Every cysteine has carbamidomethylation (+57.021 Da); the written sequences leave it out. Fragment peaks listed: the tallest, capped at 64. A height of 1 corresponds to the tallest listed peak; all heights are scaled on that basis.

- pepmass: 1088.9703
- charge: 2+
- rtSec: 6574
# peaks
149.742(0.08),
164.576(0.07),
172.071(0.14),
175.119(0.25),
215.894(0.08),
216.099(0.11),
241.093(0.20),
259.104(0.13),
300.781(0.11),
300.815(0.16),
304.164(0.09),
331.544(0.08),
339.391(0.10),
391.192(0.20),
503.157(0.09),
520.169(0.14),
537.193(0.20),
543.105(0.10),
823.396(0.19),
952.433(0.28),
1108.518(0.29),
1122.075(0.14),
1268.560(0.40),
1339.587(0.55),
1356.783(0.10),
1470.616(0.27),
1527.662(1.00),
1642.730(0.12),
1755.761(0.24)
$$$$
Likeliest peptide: NGSYDIGMACGVESMTLSER, probability 99%
Formula: C87H141N25O34S3; Theoretical neutral mass: 2175.9235 Da; Intensity explained: 77%; Cleavages seen: 14 of 19; Neutral mass: 2175.926 Da
Matched peaks:
172.071: b2
175.119: y1
241.093: b3-H2O
259.104: b3
304.164: y2
391.192: y3
520.169: b5-NH3
537.193: b5
823.396: y7
952.433: y8
1108.518: y10
1268.560: y11
1339.587: y12
1470.616: y13
1527.662: y14
1755.761: y16

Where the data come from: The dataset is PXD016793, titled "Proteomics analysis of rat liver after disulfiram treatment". organism=Rattus norvegicus. Experimental condition: strain: Sprague-Dawley; material: liver; treatment: disulfiram; dose: 100 mg/kg body weight; medium: standard diet; time: 12 weeks. The proteins underwent trypsin digestion. How were the spectra acquired? On Q Exactive, using HCD.